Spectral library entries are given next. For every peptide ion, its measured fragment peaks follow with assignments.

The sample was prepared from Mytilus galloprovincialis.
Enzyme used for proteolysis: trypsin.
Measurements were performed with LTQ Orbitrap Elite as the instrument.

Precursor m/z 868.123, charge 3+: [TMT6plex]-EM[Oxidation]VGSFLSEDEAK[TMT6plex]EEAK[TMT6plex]
> 255.248	100
> 230.170	94 = tag ion
> 253.254	80
> 251.247	77
> 259.274	76
> 259.261	75
> 253.242	74
> 255.261	71
> 359.213	30 = b1
> 331.218	29 = a1
> 487.307	26
> 705.396	19 = y4
> 2383.229	19
> 376.276	17 = y1
> 447.313	16 = y2
> 442.249	14 = b2-CH4SO
> 832.441	12 = b6-CH4SO
> 2380.191	12
> 2538.331	11
> 1276.615	11 = b10-CH4SO
> 273.212	11
> 576.354	10 = y3
> 1262.732	10 = y7
> 120.081	10 = imm. F
> 685.373	9 = b5-CH4SO
> 945.523	9 = b7-CH4SO
> 188.159	8
> 1436.677	7
> 541.317	7 = b3-CH4SO
> 186.153	7
> 173.149	7
> 598.339	7 = b4-CH4SO
> 351.311	6
> 1107.598	5
> 414.254	5
> 977.560	5
> 513.322	5
> 1593.801	5
> 506.248	5 = b2
> 1579.756	5
> 229.167	5
> 1105.601	4
> 687.381	4 = y4-H2O
> 689.375	4 = y8^2
> 1133.677	4 = y6
> 657.370	4
> 175.119	4
> 1222.627	3
> 1193.105	3
> 346.174	3
> 1407.658	3
> 804.437	3
> 175.156	3
> 907.530	3
> 1405.646	3
> 567.350	3 = y6^2
> 904.521	3
> 1183.594	3
> 1062.637	3
> 187.144	3
> 1697.797	3
> 1435.690	3
> 248.180	3
> 1887.019	3
Certainty: confident

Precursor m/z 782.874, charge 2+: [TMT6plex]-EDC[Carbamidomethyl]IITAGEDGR
> 232.139	100 = y2
> 253.253	95
> 634.266	60 = b3
> 259.260	55
> 255.259	55
> 261.267	55
> 230.169	48 = tag ion
> 747.351	43 = b4
> 257.254	42
> 255.247	41
> 251.246	38
> 474.237	35 = b2
> 1406.608	34
> 719.355	31 = a4
> 259.273	25
> 1410.619	23
> 606.272	22 = a3
> 175.118	21 = y1
> 1091.505	20 = y10
> 860.433	16 = b5
> 705.313	15 = y7
> 158.091	14 = y1-NH3
> 347.165	14 = y3
> 604.264	14 = y6
> 136.075	14
> 818.392	12 = y8
> 331.216	12 = a1
> 276.064	11
> 359.210	11 = b1
> 215.113	10 = y2-NH3
> 961.479	8 = b6
> 1206.535	8 = y11
> 187.071	8
> 1409.604	8
> 188.159	7
> 931.470	7 = y9
> 1390.570	7
> 112.086	6 = imm. R-NH3
> 186.152	6
> 1392.586	6
> 543.256	6
> 173.149	6
> 533.229	6 = y5
> 330.139	6 = y3-NH3
> 322.186	6
> 1335.552	5
> 274.121	5
> 943.463	5 = b6-H2O
> 116.070	5
> 402.252	5
> 246.126	5
> 389.145	5 = DC[Carbamidomethyl]I internal
> 173.091	5
> 503.261	4
> 503.289	4
> 661.284	4
> 1411.602	4
> 564.235	4
> 1566.286	4
> 215.138	4
> 298.137	4
> 115.086	4
> 746.343	4
> 343.207	4
Certainty: confident

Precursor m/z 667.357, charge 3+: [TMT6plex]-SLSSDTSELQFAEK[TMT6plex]
> 261.268	100
> 257.255	80
> 259.274	79
> 230.170	72 = tag ion
> 376.275	50 = y1
> 259.261	45
> 120.080	44 = imm. F
> 255.248	43
> 253.254	43
> 719.378	42 = b5
> 576.355	42 = y3
> 253.241	40
> 257.267	38
> 505.318	29 = y2
> 110.071	27
> 1036.504	26 = b8
> 723.423	21 = y4
> 1037.494	16
> 317.202	14 = b1
> 517.319	14 = b3
> 248.181	12
> 175.119	12
> 1906.796	12
> 430.286	11 = b2
> 820.422	11 = b6
> 834.455	10 = y5-NH3
> 136.076	10
> 102.055	9 = imm. E
> 1621.470	8
> 230.129	8
> 1626.372	8
> 1934.488	8
> 1149.583	8 = b9
> 215.139	8
> 188.159	8
> 530.349	8
> 1278.069	7
> 889.445	7 = b7-H2O
> 489.360	7
> 860.309	7
> 1009.507	7
> 1253.011	7
> 1131.101	7
> 587.346	7
> 752.794	7
> 1057.906	7
> 925.059	6
> 606.240	6
> 987.114	6
> 879.459	6 = a7
> 951.801	6
> 720.434	6
> 112.112	6
> 1070.426	6
> 794.515	6
> 701.367	6 = b5-H2O
> 930.987	6
> 698.490	6
> 562.269	6
> 678.678	6
> 189.087	6
> 653.270	6
> 907.454	5 = b7
> 647.396	5
Certainty: confident

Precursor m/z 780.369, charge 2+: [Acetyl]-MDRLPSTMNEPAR
> 1002.467	100 = y9
> 255.109	87
> 175.119	70 = y1
> 1189.532	63 = a10
> 343.209	62 = y3
> 326.182	53 = y3-NH3
> 174.058	37 = b1
> 259.262	35
> 1115.541	34 = y10
> 257.255	32
> 905.414	28 = y8
> 255.248	26
> 253.254	26
> 230.170	25
> 146.063	25 = a1
> 104.053	24 = imm. M
> 558.271	23 = b4
> 843.405	22 = b7
> 261.269	21
> 259.275	21
> 229.130	20 = y2-NH3
> 417.193	18 = a3
> 586.294	17 = y5
> 315.177	17
> 257.267	16
> 115.086	16
> 169.097	16 = PA internal
> 1088.484	16 = b9
> 112.087	15 = imm. R-NH3
> 1217.524	15 = b10
> 818.383	15 = y7
> 1357.606	15
> 141.102	15 = PA-CO internal
> 946.448	14
> 1060.490	14 = a9
> 251.247	14
> 212.102	13
> 286.140	13 = PST internal
> 289.086	13 = b2
> 530.276	13 = a4
> 253.242	12
> 901.453	12
> 136.076	12
> 116.070	12
> 825.391	12 = b7-H2O
> 225.172	11
> 446.191	11
> 186.124	11
> 230.114	10
> 586.412	10
> 569.266	10 = y5-NH3
> 660.265	10 = PSTMNE internal
> 268.130	10 = PST-H2O internal
> 244.093	10 = NE internal
> 985.443	10 = y9-NH3
> 133.061	9
> 541.245	8 = b4-NH3
> 1148.931	8
> 1447.473	8
> 815.411	8 = a7
> 246.091	7 = MN internal
> 1171.525	7
> 717.335	7 = y6
> 1405.636	7
Certainty: confident

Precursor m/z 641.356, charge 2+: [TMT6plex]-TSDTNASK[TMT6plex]
> 253.254	100
> 255.261	44
> 230.170	38 = tag ion
> 253.241	36
> 255.248	34
> 257.255	33
> 261.268	32
> 259.262	22
> 533.276	17 = b3
> 1126.584	15
> 259.274	11
> 1123.576	11
> 445.789	10
> 463.309	9 = y2
> 749.432	8 = y5
> 331.218	7 = b1
> 1109.573	7
> 748.367	7 = b5
> 376.275	6 = y1
> 951.493	5 = y7
> 1052.536	5
> 303.223	5 = a1
> 534.344	4 = y3
> 648.388	4 = y4
> 173.150	4
> 819.401	4 = b6
> 186.153	4
> 634.327	4 = b4
> 720.374	3 = a5
> 1106.550	3
> 188.161	3
> 418.251	3 = b2
> 864.464	3 = y6
> 349.306	3
> 461.293	2
> 924.445	2
> 906.436	2 = b7
> 791.408	2 = a6
> 889.411	2 = b7-NH3
> 287.191	2
> 309.189	2
> 390.255	2 = a2
> 1125.219	2
> 1088.547	1
> 1026.683	1
> 1026.023	1
> 439.228	1
> 222.158	1
> 418.158	1
> 502.310	1
> 176.160	1
> 727.013	1
> 647.501	1
> 327.517	1
> 444.174	1
> 593.731	1
> 589.097	1
> 540.987	1
> 560.686	1
> 528.818	1
> 372.244	1
> 388.785	1
> 421.350	1
Certainty: confident